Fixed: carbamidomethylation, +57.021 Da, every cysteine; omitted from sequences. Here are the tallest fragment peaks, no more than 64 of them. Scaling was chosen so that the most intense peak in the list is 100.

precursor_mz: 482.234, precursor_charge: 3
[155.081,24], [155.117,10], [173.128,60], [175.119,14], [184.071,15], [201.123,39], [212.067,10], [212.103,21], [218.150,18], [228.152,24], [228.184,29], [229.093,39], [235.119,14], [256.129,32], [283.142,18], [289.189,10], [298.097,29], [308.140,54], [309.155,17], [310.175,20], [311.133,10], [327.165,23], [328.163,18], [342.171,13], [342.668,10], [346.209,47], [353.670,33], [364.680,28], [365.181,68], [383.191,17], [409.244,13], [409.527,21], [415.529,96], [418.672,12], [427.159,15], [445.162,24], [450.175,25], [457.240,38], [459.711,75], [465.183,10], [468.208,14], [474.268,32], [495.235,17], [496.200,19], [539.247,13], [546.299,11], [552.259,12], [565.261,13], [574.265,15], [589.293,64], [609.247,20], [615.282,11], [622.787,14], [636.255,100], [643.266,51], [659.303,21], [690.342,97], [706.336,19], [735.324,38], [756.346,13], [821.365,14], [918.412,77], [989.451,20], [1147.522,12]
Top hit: LSPGTAPDCHVYK
Chance of being right: 0.99
PTMs: only the fixed ones
Formula: C63H97N17O20S
Theoretical neutral mass: 1443.6816 Da
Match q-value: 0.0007
Source protein: Kazal-like domain-containing protein (LOC102149479, A0A9L0S0X5)
Taxon: Equus caballus
Residues whose order the peaks leave open: L1-S2, G4-T5, Y12-K13
Fragment annotation:
[155.081,24] <unassigned>, [155.117,10] <unassigned>, [173.128,60] <a2>, [175.119,14] <unassigned>, [184.071,15] <unassigned>, [201.123,39] <b2>, [212.067,10] <unassigned>, [212.103,21] <unassigned>, [218.150,18] <unassigned>, [228.152,24] <unassigned>, [228.184,29] <unassigned>, [229.093,39] <unassigned>, [235.119,14] <unassigned>, [256.129,32] <PGT internal>, [283.142,18] <unassigned>, [289.189,10] <unassigned>, [298.097,29] <unassigned>, [308.140,54] <unassigned>, [309.155,17] <unassigned>, [310.175,20] <y2>, [311.133,10] <unassigned>, [327.165,23] <PGTA internal>, [328.163,18] <unassigned>, [342.171,13] <unassigned>, [342.668,10] <unassigned>, [346.209,47] <unassigned>, [353.670,33] <y5(2+)>, [364.680,28] <unassigned>, [365.181,68] <unassigned>, [383.191,17] <unassigned>, [409.244,13] <y3>, [409.527,21] <unassigned>, [415.529,96] <y11(3+)>, [418.672,12] <unassigned>, [427.159,15] <unassigned>, [445.162,24] <unassigned>, [450.175,25] <unassigned>, [457.240,38] <unassigned>, [459.711,75] <y7(2+)>, [465.183,10] <unassigned>, [468.208,14] <unassigned>, [474.268,32] <unassigned>, [495.235,17] <y8(2+)>, [496.200,19] <unassigned>, [539.247,13] <PGTAPD internal>, [546.299,11] <y4>, [552.259,12] <unassigned>, [565.261,13] <y10-H2O(2+)>, [574.265,15] <y10(2+)>, [589.293,64] <unassigned>, [609.247,20] <PDCHV internal>, [615.282,11] <unassigned>, [622.787,14] <y11(2+)>, [636.255,100] <unassigned>, [643.266,51] <unassigned>, [659.303,21] <unassigned>, [690.342,97] <unassigned>, [706.336,19] <y5>, [735.324,38] <unassigned>, [756.346,13] <unassigned>, [821.365,14] <y6>, [918.412,77] <y7>, [989.451,20] <y8>, [1147.522,12] <y10>

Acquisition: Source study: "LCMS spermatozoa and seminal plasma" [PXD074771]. Species: Equus caballus. Ejaculates separated into seminal plasma and sperm pellet; proteins digested and analysed by Vanquish nanoLC with Orbitrap Exploris 240 in DDA mode; Sequest HT search against horse UniProt proteome, 1% FDR. Sample details: material: spermatozoa (semen pellet). Digestion was done with trypsin. The technique used to fragment the peptides was HCD.